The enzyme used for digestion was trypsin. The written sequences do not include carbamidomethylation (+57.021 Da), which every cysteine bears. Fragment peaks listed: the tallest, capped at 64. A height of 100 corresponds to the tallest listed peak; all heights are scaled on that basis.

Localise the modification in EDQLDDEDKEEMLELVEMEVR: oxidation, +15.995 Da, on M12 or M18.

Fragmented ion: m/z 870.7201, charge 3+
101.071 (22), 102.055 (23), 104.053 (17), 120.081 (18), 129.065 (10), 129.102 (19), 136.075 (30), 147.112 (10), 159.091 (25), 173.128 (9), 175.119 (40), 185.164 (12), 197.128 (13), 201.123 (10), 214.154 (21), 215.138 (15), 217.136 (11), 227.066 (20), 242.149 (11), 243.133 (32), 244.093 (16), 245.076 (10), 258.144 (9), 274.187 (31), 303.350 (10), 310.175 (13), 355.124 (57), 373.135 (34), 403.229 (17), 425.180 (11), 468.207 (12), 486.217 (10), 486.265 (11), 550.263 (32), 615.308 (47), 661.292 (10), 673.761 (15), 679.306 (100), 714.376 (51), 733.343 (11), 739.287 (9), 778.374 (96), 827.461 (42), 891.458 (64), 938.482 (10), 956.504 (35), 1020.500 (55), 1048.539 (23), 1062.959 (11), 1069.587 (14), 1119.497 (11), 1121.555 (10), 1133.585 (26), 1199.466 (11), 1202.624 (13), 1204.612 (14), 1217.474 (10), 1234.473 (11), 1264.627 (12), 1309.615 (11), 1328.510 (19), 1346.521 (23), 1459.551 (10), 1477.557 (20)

Modified at M18: EDQLDDEDKEEMLELVEM(+15.99)EVR. M18, not M12, is consistent with y5 at 679.306, y6 at 778.374 and y7 at 891.458.

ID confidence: 0.99
Interpreted peaks:
175.119 → y1 +R
274.187 → y2 +V
403.229 → y3 +E
550.263 → y4 +M(+15.99)
679.306 → y5 +E
778.374 → y6 +V
891.458 → y7 +L
1020.500 → y8 +E
1133.585 → y9 +L
1264.627 → y10 +M
1062.959 → y17^2
1119.497 → y18^2 +L
245.076 → b2 +ED
373.135 → b3 +Q
486.217 → b4 +L
1217.474 → b10
1346.521 → b11 +E
673.761 → b11^2
1477.557 → b12 +M
739.287 → b12^2
486.265 → y4-64
615.308 → y5-64
661.292 → y5-18
714.376 → y6-64
827.461 → y7-64
956.504 → y8-64
1069.587 → y9-64
227.066 → b2-18
355.124 → b3-18
468.207 → b4-18
1199.466 → b10-18
1328.510 → b11-18
1459.551 → b12-18
102.055 → a1
214.154 → int QL-28
215.138 → int LE-28
242.149 → int QL
243.133 → int LE
244.093 → int DQ
258.144 → int KE
101.071 → imm. Q
104.053 → imm. M